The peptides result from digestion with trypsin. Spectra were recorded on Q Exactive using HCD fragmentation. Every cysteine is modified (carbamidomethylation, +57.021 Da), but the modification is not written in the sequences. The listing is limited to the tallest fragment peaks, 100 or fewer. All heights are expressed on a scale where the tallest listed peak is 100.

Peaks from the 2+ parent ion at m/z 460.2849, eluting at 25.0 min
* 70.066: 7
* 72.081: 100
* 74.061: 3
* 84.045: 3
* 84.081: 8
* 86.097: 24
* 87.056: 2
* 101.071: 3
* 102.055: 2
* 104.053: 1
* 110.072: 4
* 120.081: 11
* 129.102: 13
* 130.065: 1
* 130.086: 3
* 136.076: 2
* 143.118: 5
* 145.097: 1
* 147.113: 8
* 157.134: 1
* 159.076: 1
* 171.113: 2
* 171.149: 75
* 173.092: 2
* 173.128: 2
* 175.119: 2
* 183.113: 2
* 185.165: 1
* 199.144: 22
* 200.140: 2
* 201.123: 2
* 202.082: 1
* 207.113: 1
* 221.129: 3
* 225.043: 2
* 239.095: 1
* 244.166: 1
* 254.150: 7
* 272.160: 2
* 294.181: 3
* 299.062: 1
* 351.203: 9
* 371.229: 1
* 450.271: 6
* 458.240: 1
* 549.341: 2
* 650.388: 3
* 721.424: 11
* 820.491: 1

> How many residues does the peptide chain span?
9 residues in total.

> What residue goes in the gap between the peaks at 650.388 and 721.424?
The match is alanine (A): gap 71.036, residue mass 71.037.

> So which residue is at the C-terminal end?
Residue: lysine (K).

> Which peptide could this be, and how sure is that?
{"VVATVVGFK": 0.99}

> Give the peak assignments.
72.081: V immonium
171.149: a2
199.144: b2
129.102: y1-H2O
120.081: F immonium
721.424: y7
351.203: y3
147.113: y1
84.081: K-NH3 immonium
254.150: internal-VAT-H2O
450.271: y4
143.118: internal-VA-CO
294.181: y2
130.086: y1-NH3
74.061: T immonium
650.388: y6
272.160: internal-VAT
171.113: internal-VA
201.123: internal-TV
173.092: internal-AT
549.341: y5
173.128: internal-TV-CO
183.113: internal-TV-H2O
820.491: y8
371.229: b4
145.097: internal-AT-CO

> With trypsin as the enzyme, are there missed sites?
None.